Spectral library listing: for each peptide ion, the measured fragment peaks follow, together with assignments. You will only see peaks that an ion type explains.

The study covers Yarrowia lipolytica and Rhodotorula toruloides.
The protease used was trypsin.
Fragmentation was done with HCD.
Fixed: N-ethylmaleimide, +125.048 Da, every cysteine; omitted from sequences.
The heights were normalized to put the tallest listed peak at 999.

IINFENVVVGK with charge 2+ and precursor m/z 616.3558
129.102 59 y1-H2O
147.112 44 y1
199.180 660 a2
204.134 152 y2
227.174 236 b2
303.202 140 y3
341.219 66 b3
402.271 80 y4
744.424 172 y7
891.491 269 y8
1005.538 999 y9
1118.619 120 y10
Probability: 0.99

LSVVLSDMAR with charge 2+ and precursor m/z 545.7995
159.113 33 int. SV-CO
171.149 126 int. VV-CO
173.128 133 a2
175.119 45 y1
183.112 38 b2-H2O
185.164 28 int. VL-CO
187.107 36 int. SV
199.144 95 int. VV
201.123 218 b2
213.160 29 int. VL
246.157 24 y2
268.167 14 int. SVV-H2O
282.181 471 b3-H2O
286.176 65 int. SVV
300.192 135 b3
312.227 17 int. VVL
346.676 12 y6²⁺
371.265 105 a4
377.197 122 y3
381.250 40 b4-H2O
396.207 12 y7²⁺
399.260 132 b4
445.742 25 y8²⁺
484.351 22 a5
492.223 99 y4
494.335 20 b5-H2O
512.344 15 b5
536.794 22 precursor-H2O²⁺
579.256 628 y5
674.334 20 y6-H2O
692.340 999 y6
773.404 17 y7-H2O
774.386 12 y7-NH3
791.409 813 y7
890.476 320 y8
977.507 217 y9
Probability: 0.99

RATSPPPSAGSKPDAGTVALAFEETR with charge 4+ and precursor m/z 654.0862
120.080 78 imm(F)
157.133 80 int. AL-CO
175.118 71 y1
185.128 75 int. AL
216.098 51 int. SAG
257.143 65 b5²⁺
276.168 94 y2
305.671 71 b6²⁺
329.188 51 b3
341.163 55 y5²⁺
398.216 82 b4-H2O
405.211 138 y3
416.227 308 b4
424.229 107 b9-H2O²⁺
433.227 102 b9²⁺
526.938 70 b17³⁺
534.255 258 y4
559.960 73 b18³⁺
583.642 112 b19³⁺
681.326 999 y5
739.384 98 b16²⁺
752.364 908 y6
780.899 915 b17-H2O²⁺
789.904 815 b17²⁺
794.421 61 b8
830.438 122 b18-H2O²⁺
839.440 280 b18²⁺
865.451 570 b9
874.957 659 b19²⁺
922.478 70 b10
931.490 66 b20²⁺
936.489 281 y8
967.021 51 b21²⁺
1002.519 64 y20²⁺
1009.521 59 b11
Probability: 0.99

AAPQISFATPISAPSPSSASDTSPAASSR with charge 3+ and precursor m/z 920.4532
185.092 155 int. PS
226.116 220 int. PQ
339.204 230 int. PQI
426.230 138 int. PQIS
481.275 162 b5
588.308 417 y6
651.793 162 y14-H2O²⁺
660.804 999 y14²⁺
675.338 287 y7
743.849 217 y16-H2O²⁺
752.846 816 y16²⁺
776.380 314 y8
786.410 171 b8
788.368 517 y17²⁺
887.463 353 b9
891.418 276 y9
936.952 732 y20²⁺
978.446 737 y10
1049.490 306 y11
1136.519 236 y12
1223.543 253 y13
1255.666 258 b13
1320.598 546 y14
1504.680 887 y16
Probability: 0.99

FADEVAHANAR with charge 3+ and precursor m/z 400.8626
110.070 112 imm(H)
120.080 999 imm(F)
175.118 86 y1
187.071 55 int. AD
191.117 280 a2
217.080 70 int. DE-CO
219.112 66 b2
245.076 178 int. DE
246.153 42 y2
284.650 151 y5²⁺
316.112 129 int. ADE
320.168 103 y6²⁺
344.143 62 int. DEV
360.200 55 y3
369.704 110 y7²⁺
425.217 74 y8-H2O²⁺
431.234 256 y4
491.738 301 y9²⁺
527.255 260 y10²⁺
568.294 353 y5
639.330 486 y6
738.394 110 y7
867.439 78 y8
Probability: 0.99

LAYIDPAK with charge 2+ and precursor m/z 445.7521
129.101 34 y1-H2O
130.085 22 y1-NH3
136.075 283 imm(Y)
141.101 11 int. PA-CO
147.112 78 y1
157.132 478 a2
169.096 34 int. PA
185.127 295 b2
207.112 35 int. AY-CO
218.149 44 y2
235.106 29 int. AY
249.159 90 int. YI-CO
277.154 33 int. YI
284.123 22 int. DPA
297.191 37 y3-H2O
315.202 758 y3
348.191 59 b3
353.691 80 y6²⁺
392.181 60 int. YID
412.216 19 y4-H2O
430.229 252 y4
463.219 17 int. AYID
543.313 241 y5
706.376 999 y6
777.412 579 y7
Probability: 0.99